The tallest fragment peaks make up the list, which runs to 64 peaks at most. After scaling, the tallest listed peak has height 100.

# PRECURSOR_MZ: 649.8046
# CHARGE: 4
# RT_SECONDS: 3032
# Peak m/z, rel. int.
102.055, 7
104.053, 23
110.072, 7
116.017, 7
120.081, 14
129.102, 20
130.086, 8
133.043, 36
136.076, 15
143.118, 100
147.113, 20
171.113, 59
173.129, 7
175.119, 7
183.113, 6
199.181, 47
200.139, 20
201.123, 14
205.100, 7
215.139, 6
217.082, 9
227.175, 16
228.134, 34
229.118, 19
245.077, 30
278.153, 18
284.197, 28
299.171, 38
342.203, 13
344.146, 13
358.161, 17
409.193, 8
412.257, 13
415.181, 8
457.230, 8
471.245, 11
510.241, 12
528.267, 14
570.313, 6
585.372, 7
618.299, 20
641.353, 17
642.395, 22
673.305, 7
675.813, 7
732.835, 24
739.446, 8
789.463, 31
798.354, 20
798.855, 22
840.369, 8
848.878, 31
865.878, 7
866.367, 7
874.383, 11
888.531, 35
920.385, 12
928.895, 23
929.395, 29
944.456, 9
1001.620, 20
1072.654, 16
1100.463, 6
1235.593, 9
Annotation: imm E 102.055, imm M 104.053, imm H 110.072, y1-H2O 129.102, y1-NH3 130.086, imm C(cam) 133.043, imm Y 136.076, a2 143.118, y1 147.113, b2 171.113, int(LI-CO) 199.181, int(ID-CO) 201.123, y3++ 205.100, int(DE-CO) 217.082, int(LI) 227.175, int(ID) 229.118, int(DE) 245.077, y2 278.153, b3 284.197, int(LID) 342.203, int(DEV) 344.146, int(IDE) 358.161, y3 409.193, int(IDEV) 457.230, int(LIDE) 471.245, y4 510.241, y11++ 618.299, b6 641.353, y5 673.305, y12++ 675.813, y13++ 732.835, y14++ 798.354, y14++ iso1 798.855, y15-NH3++ 840.369, y15++ 848.878, y16-NH3++ 920.385, y16++ 928.895, y16++ iso1 929.395, y8 944.456, y19++ 1100.463, y11 1235.593
Ranked matches:
1. AVLIDEVC(cam)TMNDGPHSALYTMMK 0.99
Modified residues: carbamidomethylation on C8
Molecular formula: C110H178N28O36S4
Monoisotopic mass: 2595.1841 Da
From protein: Pumilio homolog 1 (PUM1, Q14671)
Taxon: Homo sapiens
Observed mass: 2595.189 Da
Order not fixed by the main ion series: A1-V2, D5-E6, G13-H15, S16-L18

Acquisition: The sample originates from Homo sapiens. The study screens for substrates of the prolyl hydroxylase PHD3 and the asparaginyl hydroxylase FIH in HEK293T cells, using DMOG to trap enzyme-substrate complexes. V5-tagged hydroxylases or an empty vector were overexpressed, with or without DMOG, then immunoprecipitated and analysed by label-free quantitative interaction proteomics. Conditions of this sample: strain: HEK293T; medium: DMEM with 10% fetal calf serum and 2 mM glutamine; method: Q Exactive, HCD, label-free. The protein sample was treated with trypsin for digestion. The technique used to fragment the peptides was HCD.